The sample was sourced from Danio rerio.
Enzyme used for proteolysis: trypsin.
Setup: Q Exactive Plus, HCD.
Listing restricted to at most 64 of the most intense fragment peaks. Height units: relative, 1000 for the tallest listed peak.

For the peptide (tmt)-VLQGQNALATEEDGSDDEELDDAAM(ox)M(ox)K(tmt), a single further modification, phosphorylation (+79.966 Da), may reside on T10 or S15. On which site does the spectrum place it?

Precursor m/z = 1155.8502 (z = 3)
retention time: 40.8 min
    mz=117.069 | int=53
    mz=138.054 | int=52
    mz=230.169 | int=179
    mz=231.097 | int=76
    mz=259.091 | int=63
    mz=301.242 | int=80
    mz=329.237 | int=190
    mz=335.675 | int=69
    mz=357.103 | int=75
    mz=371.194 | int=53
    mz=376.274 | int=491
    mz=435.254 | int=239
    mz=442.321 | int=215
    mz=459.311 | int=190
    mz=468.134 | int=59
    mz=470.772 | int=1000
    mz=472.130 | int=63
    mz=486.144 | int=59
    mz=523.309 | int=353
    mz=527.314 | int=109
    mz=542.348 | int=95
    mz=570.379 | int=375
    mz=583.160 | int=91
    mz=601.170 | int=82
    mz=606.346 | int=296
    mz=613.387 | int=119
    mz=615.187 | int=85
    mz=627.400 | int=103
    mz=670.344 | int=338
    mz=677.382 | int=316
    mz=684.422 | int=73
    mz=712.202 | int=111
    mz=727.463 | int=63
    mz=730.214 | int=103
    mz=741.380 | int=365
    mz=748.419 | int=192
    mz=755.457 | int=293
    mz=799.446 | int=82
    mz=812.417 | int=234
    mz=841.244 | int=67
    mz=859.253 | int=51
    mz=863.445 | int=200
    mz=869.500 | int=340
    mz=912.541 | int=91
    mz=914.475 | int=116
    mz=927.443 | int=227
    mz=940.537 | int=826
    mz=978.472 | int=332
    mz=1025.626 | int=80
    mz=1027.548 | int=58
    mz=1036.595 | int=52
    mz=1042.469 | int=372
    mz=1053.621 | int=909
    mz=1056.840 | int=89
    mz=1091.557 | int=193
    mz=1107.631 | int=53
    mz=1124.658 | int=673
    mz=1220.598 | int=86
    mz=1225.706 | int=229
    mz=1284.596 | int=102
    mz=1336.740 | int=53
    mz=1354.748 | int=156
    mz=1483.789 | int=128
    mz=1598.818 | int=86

The ions b10 at 1225.706, b11 at 1354.748 and b12 at 1483.789 fit S15 and not T10. Result: site S15, (tmt)-VLQGQNALATEEDGS(ph)DDEELDDAAM(ox)M(ox)K(tmt).

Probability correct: 99%
Assignments: y1 at 376.274; y2 at 523.309; y3 at 670.344; y3²⁺ at 335.675; y4 at 741.380; y4²⁺ at 371.194; y5 at 812.417; y6 at 927.443; y7 at 1042.469; y9 at 1284.596; b1 at 329.237; b2 at 442.321; b3 at 570.379; b4 at 627.400; b5 at 755.457; b6 at 869.500; b7 at 940.537; b8 at 1053.621; b9 at 1124.658; b10 at 1225.706; b11 at 1354.748; b12 at 1483.789; b13 at 1598.818; y2-CH4SO at 459.311; y3-CH4SO at 606.346; y4-CH4SO at 677.382; y5-CH4SO at 748.419; y6-CH4SO at 863.445; y7-CH4SO at 978.472; y8-CH4SO at 1091.557; y9-CH4SO at 1220.598; b8-NH3 at 1036.595; b9-NH3 at 1107.631; b11-H2O at 1336.740; a1 at 301.242; a5 at 727.463; a7 at 912.541; a8 at 1025.626; int(TE) at 231.097; int(EE) at 259.091; tag ion at 230.169